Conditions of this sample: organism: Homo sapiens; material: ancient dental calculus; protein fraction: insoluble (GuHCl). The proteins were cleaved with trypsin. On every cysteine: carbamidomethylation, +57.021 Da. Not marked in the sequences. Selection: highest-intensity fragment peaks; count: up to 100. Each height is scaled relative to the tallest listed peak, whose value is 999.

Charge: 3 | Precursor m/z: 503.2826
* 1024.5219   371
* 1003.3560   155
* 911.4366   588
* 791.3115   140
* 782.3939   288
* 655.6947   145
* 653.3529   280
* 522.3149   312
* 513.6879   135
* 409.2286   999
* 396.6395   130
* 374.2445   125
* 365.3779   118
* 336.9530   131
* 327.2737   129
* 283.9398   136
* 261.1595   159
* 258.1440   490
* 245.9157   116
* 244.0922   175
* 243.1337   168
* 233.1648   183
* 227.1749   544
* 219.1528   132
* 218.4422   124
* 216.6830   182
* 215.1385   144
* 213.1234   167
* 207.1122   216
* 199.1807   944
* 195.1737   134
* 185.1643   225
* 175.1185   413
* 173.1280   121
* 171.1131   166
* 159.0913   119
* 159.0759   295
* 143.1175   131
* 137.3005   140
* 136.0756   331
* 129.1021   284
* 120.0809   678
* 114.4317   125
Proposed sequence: TGVILIEEMLPHR
Chance of being right: 0.99
Other contenders: none in contention
Modifications: none
Molecular formula: C67H114N18O19S
Calculated mass: 1506.8228 Da
Mass error: +2.1 ppm
Intensity explained: 36%
Backbone bonds with an ion: 9 of 12
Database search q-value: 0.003
Matched peaks:
159.0759 → b2
175.1185 → y1
258.1440 → b3
409.2286 → y3
522.3149 → y4
653.3529 → y5
782.3939 → y6
911.4366 → y7
1024.5219 → y8